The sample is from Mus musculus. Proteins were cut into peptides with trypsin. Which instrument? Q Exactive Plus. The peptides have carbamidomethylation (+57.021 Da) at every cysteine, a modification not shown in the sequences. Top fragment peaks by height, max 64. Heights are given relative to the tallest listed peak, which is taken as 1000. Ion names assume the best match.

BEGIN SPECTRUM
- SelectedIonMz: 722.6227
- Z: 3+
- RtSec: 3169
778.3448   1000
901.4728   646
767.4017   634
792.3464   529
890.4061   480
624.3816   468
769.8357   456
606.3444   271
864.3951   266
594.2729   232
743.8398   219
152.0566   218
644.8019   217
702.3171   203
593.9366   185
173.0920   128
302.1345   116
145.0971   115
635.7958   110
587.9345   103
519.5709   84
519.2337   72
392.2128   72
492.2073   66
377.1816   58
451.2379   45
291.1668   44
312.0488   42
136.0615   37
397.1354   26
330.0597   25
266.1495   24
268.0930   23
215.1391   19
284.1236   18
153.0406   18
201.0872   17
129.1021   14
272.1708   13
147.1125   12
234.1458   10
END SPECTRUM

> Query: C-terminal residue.
Lysine, symbol K.

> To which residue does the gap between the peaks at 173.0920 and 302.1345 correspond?
Between the peaks lies a gap of 129.0425, matching glutamate (E), for which the residue mass is 129.0426.

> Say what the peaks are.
{"y1-18": 129.1021, "a2": 145.0971, "y1": 147.1125, "b2": 173.0920, "y2": 234.1458, "b3-18": 284.1236, "y3": 291.1668, "b3": 302.1345, "y4": 392.2128, "y9^2": 451.2379, "y6": 606.3444, "y12-18^2": 635.7958, "y12^2": 644.8019, "y13^2": 702.3171, "y14-98^2": 743.8398, "y9": 901.4728}

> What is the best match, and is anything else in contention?
1. TAELS[Phospho]T[Phospho]DEEEGTHTLTGSK - 98%

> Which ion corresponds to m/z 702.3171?
That's y13^2 at m/z 702.3171, in other words the last 13 residues (DEEEGTHTLTGSK), charge 2+.

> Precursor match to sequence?
Error in ppm: +0.6 (calculated m/z 722.6223).